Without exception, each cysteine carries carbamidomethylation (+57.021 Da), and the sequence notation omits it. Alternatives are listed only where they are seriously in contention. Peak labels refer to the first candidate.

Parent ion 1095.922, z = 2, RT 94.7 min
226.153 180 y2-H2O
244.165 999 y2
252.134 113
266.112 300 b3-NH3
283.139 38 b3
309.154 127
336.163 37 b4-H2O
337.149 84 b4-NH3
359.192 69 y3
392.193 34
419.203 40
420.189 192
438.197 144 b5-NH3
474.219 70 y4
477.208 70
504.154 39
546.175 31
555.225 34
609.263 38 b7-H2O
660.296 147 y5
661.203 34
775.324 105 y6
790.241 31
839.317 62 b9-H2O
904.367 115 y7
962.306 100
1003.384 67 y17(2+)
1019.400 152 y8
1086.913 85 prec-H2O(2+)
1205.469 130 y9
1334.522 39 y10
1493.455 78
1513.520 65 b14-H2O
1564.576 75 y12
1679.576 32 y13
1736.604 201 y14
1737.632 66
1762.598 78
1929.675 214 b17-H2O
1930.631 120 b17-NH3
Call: QGPATGDDDEWDEDWDDPK (confident)
PTMs: none
Molecular formula: C92H123N23O40
Theoretical neutral mass: 2189.8298 Da
Explained intensity: 77%
Backbone bonds with an ion: 14 of 18
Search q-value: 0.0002
Source protein: Sorting nexin-9 (Snx9, Q91VH2)
Location: 154-172
Measured neutral mass: 2189.829 Da
Specificity: one end was not made by the enzyme
Residues whose order the peaks leave open: Q1-G2, A4-T5, P18-K19

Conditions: Species: Mus musculus. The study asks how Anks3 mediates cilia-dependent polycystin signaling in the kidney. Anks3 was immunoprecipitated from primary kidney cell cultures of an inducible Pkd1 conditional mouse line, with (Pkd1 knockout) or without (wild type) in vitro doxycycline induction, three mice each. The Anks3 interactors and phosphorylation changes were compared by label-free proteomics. Recorded for this sample: strain: Pkd1 flox/flox; Pax8rtTA; TetOCre; material: primary kidney cell culture; extract: anti-Anks3 immunoprecipitate, 75 kDa gel band. The proteins were cleaved with trypsin. MS used: Q Exactive Plus.